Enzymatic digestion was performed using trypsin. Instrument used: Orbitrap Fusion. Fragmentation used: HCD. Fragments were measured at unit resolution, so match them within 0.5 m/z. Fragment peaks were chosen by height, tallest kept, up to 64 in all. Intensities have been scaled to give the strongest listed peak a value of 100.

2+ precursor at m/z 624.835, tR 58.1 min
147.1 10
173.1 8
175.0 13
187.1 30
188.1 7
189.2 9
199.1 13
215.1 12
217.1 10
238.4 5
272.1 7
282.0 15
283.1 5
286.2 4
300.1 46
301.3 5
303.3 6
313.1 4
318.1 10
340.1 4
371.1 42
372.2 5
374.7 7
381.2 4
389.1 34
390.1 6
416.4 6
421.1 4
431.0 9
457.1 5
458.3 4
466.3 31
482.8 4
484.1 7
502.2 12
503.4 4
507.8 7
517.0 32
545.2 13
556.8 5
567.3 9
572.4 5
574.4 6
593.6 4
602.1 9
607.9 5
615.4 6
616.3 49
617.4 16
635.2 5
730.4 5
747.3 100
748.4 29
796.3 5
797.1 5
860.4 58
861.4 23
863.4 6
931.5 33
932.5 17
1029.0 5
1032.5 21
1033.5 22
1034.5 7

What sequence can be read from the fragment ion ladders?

With a charge of 2+, the precursor at m/z 624.835 amounts to 1247.655 Da as a neutral molecule.

y-ion series, C-terminus onward, starting at 19.018 (water plus a proton):
y1 175.0: +156.0 = R
y2 303.3: +128.3 = K/Q
y4 545.2: +241.9 = a mass that would fit E + L/I, or K/Q + N
y5 616.3: +71.1 = A
y6 747.3: +131.0 = M
y7 860.4: +113.1 = L/I
y8 931.5: +71.1 = A
y9 1032.5: +101.0 = T
Last y -> MH+ (whole peptide): 216.2 = a mass that would fit D + T, or E + S

Beginning at a proton (1.007), read the b ions from the N-terminus:
b2 217.1: +216.1 = a mass that would fit D + T, or E + S
b3 318.1: +101.0 = T
b4 389.1: +71.0 = A
b5 502.2: +113.1 = L/I

These steps get as far as (216.1 Da)TALMA(241.9 Da)(K/Q)R, leaving the gaps open. Leu and Ile weigh the same, so both are written L.

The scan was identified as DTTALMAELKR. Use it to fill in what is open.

DT weighs 216.075, for the gap of 216.1.
EL weighs 242.127, for the gap of 241.9.
The peptide's calculated mass is 1247.654 Da.

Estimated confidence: 99%
Ion assignments: y1 175.0, b2-18 199.1, b2 217.1, y2-17 286.2, b3-18 300.1, y2 303.3, b3 318.1, b4-18 371.1, b4-18 M+1 372.2, b4 389.1, b4 M+1 390.1, y7^2 431.0, y8^2 466.3, b5-18 484.1, b5 502.2, y9^2 517.0, y4 545.2, y10^2 567.3, b6-18 615.4, y5 616.3, y5 M+1 617.4, y6-17 730.4, y6 747.3, y6 M+1 748.4, y7 860.4, y7 M+1 861.4, y8 931.5, y8 M+1 932.5, y9 1032.5